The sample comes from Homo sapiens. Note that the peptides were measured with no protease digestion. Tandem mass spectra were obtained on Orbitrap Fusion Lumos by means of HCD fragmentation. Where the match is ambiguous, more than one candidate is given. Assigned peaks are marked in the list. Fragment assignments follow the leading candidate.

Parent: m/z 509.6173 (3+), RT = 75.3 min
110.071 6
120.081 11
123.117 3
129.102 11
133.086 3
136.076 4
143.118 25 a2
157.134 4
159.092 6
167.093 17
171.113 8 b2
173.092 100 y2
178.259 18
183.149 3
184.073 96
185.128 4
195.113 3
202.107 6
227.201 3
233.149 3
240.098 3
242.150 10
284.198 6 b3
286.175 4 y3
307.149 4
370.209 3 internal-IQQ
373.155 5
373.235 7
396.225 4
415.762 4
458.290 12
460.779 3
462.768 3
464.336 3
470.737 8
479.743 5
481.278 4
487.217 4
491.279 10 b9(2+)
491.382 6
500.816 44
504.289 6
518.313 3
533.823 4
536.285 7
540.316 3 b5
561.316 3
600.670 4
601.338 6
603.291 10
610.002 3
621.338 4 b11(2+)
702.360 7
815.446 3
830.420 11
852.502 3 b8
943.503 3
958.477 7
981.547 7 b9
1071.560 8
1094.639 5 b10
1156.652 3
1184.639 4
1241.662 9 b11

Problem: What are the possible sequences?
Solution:
1. GIIQQVGRELM[Oxidation]IPG 99%

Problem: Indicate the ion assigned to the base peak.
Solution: m/z 173.092 is assigned as y2, that is, the last 2 residues (PG), charge 1+.

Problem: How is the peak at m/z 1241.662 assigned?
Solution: Ion: b11. m/z: 1241.662. Corresponds to the first 11 residues (GIIQQVGRELM), charge 1+.

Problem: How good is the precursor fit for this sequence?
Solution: Theoretical m/z = 509.6168, thus error = +0.9 ppm.